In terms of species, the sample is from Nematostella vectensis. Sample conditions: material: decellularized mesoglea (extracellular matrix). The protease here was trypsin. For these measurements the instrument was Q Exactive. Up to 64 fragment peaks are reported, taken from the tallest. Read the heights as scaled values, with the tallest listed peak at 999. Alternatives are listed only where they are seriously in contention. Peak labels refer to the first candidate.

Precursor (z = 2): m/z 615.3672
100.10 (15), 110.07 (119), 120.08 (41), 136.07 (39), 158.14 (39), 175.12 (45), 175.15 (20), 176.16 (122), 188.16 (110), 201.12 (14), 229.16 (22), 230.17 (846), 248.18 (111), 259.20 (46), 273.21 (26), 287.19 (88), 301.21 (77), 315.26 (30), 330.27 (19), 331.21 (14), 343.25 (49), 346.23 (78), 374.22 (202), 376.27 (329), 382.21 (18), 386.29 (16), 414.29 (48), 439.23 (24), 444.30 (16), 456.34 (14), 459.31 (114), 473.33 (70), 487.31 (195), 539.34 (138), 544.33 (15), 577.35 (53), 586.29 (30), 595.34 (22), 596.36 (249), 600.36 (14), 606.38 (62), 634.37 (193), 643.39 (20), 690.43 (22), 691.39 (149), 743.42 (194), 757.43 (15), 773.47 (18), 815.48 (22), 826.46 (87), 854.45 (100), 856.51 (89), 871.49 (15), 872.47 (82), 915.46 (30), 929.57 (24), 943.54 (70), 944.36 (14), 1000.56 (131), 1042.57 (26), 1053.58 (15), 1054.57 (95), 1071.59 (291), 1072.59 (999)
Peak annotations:
  120.08 imm. F
  136.07 imm. Y
  230.17 intact tag
  259.20 a1
  287.19 b1
  346.23 a2
  374.22 b2
  376.27 y1
  459.31 a3
  487.31 b3
  539.34 y2
  596.36 y3
  606.38 a4
  634.37 b4
  691.39 b5
  743.42 y4
  826.46 a6
  854.45 b6
  856.51 y5
  943.54 y6
Possible identities:
* (+229.16)-GSLFGYK(+229.16) (confident)
Monoisotopic mass: 1228.7222 Da
Error: -1.9 ppm
Explained intensity: 52%
Backbone bonds with an ion: 6 of 6
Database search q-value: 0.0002
Species: Nematostella vectensis
Observed mass: 1228.720 Da